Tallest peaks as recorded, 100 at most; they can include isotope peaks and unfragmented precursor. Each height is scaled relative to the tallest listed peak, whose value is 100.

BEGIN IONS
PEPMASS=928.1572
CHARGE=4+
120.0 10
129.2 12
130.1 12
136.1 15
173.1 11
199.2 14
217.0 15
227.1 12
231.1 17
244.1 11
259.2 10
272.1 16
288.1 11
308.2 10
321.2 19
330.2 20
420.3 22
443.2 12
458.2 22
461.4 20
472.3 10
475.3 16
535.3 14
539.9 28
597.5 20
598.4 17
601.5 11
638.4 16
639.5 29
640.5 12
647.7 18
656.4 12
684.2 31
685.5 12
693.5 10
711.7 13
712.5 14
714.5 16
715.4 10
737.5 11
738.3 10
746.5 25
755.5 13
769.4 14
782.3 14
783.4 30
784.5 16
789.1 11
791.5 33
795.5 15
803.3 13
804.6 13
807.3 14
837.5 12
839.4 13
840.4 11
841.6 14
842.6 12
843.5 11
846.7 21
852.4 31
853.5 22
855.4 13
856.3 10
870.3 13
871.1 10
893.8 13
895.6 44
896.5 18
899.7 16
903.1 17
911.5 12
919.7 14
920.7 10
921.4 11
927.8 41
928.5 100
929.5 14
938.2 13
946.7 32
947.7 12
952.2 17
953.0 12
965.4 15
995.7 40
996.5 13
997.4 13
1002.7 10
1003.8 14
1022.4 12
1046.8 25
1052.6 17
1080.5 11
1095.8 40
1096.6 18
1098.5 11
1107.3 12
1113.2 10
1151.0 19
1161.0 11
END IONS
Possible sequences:
1. DRWPEVSPEDT[+79.9663]QSLSLSEES[+79.9663]PSKETSLDVSSK | 0.40
2. DRWPEVS[+79.9663]PEDTQSLSLSEES[+79.9663]PSKETSLDVSSK | 0.35
3. DRWPEVSPEDTQS[+79.9663]LSLSEES[+79.9663]PSKETSLDVSSK | 0.10
Source protein: Microtubule-associated protein 1A (MAP1A, P78559)
Organism: Homo sapiens
Matched peaks, assuming the first:
y3: 321.2
y4: 420.3
y5: 535.3
y9: 965.4
y16^2+: 895.6
y18^2+: 995.7
y20^2+: 1095.8
b2: 272.1
b3: 458.2
b5: 684.2
b6: 783.4
b7: 870.3
y1-17: 130.1
b15-98^2+: 855.4
a2: 244.1
b13-98^2+ or a6: 755.5
b6 isotope: 784.5

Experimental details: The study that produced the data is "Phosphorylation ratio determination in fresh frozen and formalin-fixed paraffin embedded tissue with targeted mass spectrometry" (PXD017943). Taxonomy: Homo sapiens. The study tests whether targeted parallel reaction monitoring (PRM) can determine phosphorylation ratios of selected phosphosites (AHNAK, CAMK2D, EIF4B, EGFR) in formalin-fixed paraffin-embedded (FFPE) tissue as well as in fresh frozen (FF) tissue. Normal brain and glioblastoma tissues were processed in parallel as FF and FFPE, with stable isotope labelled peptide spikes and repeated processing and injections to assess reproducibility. The sample: material: fresh frozen brain tissue; clinical group: normal brain. The peptides were measured on Orbitrap Fusion Lumos. Fragment tolerance: 0.5 m/z.